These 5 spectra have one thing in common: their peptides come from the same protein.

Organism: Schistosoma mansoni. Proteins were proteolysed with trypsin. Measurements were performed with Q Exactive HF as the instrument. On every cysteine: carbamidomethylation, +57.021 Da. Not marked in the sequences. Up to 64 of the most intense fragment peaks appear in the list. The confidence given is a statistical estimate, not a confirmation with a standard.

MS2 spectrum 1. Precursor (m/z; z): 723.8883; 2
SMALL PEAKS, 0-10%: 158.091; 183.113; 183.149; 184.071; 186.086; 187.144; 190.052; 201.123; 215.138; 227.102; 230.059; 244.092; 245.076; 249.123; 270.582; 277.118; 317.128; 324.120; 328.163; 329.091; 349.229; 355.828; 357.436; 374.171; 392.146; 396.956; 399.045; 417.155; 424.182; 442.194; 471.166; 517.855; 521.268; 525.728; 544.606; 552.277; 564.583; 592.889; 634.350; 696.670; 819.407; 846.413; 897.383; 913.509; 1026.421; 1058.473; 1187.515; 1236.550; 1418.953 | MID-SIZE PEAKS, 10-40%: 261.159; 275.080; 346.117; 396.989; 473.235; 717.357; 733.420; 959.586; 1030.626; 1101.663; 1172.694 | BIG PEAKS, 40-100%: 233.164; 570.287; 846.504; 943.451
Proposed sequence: CNAAAIIVITTSGR - secure, 99%
Peak labels:
158.09 → y1-NH3
275.08 → b2
328.16 → int(NAAA)
329.09 → b3-NH3
346.12 → b3
417.16 → b4
471.17 → b5-NH3
521.27 → y5
634.35 → y6
733.42 → y7
846.50 → y8
959.59 → y9
1030.63 → y10
1101.66 → y11
1172.69 → y12
Further peaks fit a co-eluting peptide: LFEDPEFPPNDK/2 at m/z 724.34, with b2 261.16, y4 473.24, y5 570.29, y6 717.36, y8 943.45, y9 1058.47, y10 1187.52

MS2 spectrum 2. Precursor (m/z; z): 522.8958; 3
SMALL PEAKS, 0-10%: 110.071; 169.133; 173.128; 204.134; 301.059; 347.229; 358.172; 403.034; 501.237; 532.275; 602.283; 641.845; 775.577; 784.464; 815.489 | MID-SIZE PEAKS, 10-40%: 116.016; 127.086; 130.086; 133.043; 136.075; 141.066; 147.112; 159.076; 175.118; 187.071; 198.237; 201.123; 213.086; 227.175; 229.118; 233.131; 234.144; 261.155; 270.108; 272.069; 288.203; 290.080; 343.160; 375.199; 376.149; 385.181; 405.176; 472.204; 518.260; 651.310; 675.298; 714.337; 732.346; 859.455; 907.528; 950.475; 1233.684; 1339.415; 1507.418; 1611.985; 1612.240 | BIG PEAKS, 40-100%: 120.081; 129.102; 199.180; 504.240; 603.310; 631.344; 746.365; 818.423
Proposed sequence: GPDYLECEVENGGK - secure, 99%
Peak labels:
127.09 → a2
129.10 → y1-H2O
130.09 → y1-NH3
133.04 → immonium C(cam)
136.08 → immonium Y
147.11 → y1
204.13 → y2
261.16 → y3
270.11 → b3
343.16 → int(VEN)
358.17 → y4-NH3
375.20 → y4
376.15 → int(PDY)
472.20 → int(EVEN)
504.24 → y5
603.31 → y6
675.30 → b6
714.34 → y7-H2O
732.35 → y7

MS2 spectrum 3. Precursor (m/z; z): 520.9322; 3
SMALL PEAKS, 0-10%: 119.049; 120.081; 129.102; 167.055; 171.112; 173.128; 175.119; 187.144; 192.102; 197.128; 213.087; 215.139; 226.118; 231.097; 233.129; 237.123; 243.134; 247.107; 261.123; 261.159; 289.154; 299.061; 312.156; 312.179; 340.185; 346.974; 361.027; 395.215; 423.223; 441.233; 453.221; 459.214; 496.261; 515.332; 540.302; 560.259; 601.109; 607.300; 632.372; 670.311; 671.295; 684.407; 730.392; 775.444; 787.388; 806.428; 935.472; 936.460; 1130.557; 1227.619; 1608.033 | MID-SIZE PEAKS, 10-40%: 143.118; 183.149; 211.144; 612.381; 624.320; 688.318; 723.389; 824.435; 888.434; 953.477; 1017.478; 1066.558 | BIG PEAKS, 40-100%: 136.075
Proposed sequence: GLYPLETVQTM[+15.9949]HR - secure, 99%
Peak labels:
136.08 → immonium Y
143.12 → a2
171.11 → b2
175.12 → y1
183.15 → int(PL-CO)
211.14 → int(PL)
213.09 → int(ET-H2O)
215.14 → int(LE-CO)
231.10 → int(ET)
233.13 → int(YP-CO)
243.13 → int(LE)
261.12 → int(YP)
312.18 → y2
340.19 → int(PLE)
395.22 → y3-CH4SO
441.23 → int(PLET)
459.21 → y3
496.26 → y4-CH4SO
540.30 → int(PLETV)
560.26 → y4
624.32 → y5-CH4SO
670.31 → y5-H2O
671.30 → y5-NH3
688.32 → y5
723.39 → y6-CH4SO
787.39 → y6
824.44 → y7-CH4SO
888.43 → y7
953.48 → y8-CH4SO
1017.48 → y8
1066.56 → y9-CH4SO
1130.56 → y9
1227.62 → y10

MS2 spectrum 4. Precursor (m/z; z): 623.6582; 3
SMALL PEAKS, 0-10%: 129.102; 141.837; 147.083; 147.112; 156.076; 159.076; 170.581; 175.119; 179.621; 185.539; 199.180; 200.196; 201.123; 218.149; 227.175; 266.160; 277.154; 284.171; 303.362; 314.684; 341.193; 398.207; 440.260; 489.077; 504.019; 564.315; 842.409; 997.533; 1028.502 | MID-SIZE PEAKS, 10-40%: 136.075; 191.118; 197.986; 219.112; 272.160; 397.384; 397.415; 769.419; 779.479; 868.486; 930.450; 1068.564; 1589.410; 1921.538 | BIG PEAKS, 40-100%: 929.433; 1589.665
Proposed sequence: TGLINGSGTAEVSLEVGHK - secure, 99%
Peak labels:
129.10 → y1-H2O
147.11 → y1
159.08 → b2
266.16 → y2-H2O
272.16 → b3
284.17 → y2
341.19 → y3
440.26 → y4
769.42 → y7
868.49 → y8
997.53 → y9
1068.56 → y10

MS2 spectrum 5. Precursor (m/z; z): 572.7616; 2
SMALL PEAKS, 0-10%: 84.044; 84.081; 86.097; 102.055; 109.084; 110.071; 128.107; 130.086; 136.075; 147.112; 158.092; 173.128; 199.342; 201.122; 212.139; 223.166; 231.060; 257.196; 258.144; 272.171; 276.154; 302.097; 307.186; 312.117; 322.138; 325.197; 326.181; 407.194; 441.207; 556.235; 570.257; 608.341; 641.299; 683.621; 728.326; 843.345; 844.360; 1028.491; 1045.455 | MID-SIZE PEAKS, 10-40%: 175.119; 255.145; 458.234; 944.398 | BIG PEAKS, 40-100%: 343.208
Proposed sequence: VTTDSAYMEK - secure, 99%
Peak labels:
84.04 → immonium E-H2O
84.08 → immonium K-NH3
102.06 → immonium E
130.09 → y1-NH3
136.08 → immonium Y
147.11 → y1
173.13 → a2
201.12 → b2
258.14 → y2-H2O
276.15 → y2
407.19 → y3
570.26 → y4
641.30 → y5
728.33 → y6
843.35 → y7
944.40 → y8
1045.46 → y9

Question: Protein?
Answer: Pyruvate kinase (A0A3Q0KH21).

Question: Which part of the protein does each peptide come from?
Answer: TGLINGSGTAEVSLEVGHK (133-151), VTTDSAYMEK (154-163), GPDYLECEVENGGK (201-214), GLYPLETVQTMHR (380-392), CNAAAIIVITTSGR (435-448).

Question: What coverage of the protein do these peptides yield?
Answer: Covered residues: 70/561 (12%).